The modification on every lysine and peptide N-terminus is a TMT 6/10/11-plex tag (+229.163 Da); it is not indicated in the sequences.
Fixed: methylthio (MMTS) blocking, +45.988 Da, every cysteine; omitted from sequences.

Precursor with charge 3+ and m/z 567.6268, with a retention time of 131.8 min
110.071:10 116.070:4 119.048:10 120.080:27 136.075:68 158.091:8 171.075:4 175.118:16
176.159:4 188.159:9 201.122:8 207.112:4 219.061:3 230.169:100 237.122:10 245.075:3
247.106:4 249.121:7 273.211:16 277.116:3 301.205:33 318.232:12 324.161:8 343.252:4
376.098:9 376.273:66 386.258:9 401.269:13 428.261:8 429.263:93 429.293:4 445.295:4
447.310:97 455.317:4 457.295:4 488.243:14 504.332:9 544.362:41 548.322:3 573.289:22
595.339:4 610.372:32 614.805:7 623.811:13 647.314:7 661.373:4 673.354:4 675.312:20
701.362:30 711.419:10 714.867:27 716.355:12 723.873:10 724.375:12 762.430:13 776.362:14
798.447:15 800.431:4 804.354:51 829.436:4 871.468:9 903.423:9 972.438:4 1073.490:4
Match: AQPCEVSTYAK, 0.99
Calculated monoisotopic mass: 1699.8679 Da | Precursor error: -5.5 ppm | Explained intensity: 60% | Backbone bonds with an ion: 9 of 10 | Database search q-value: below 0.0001 | Precursor neutral mass: 1699.859 Da | Order taken from the database: P3-C4
Labelled peaks:
  376.273 y1 +K
  447.310 y2 +A
  610.372 y3 +Y
  711.419 y4 +T
  798.447 y5 +S
  301.205 b1 +A
  429.263 b2 +Q
  675.312 b4 +PC
  804.354 b5 +E
  903.423 b6 +V
  972.438 b7-H2O
  1073.490 b8-H2O
  273.211 a1
  401.269 a2
  647.314 a4
  776.362 a5
  376.098 internal PCE
  136.075 imm. Y
  230.169 whole tag

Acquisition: The study covers Mus musculus and Rattus norvegicus. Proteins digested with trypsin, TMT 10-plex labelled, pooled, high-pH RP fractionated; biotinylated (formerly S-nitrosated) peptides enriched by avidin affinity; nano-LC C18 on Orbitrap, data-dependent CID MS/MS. Enzymatic digestion was performed using trypsin. Run on Q Exactive HF.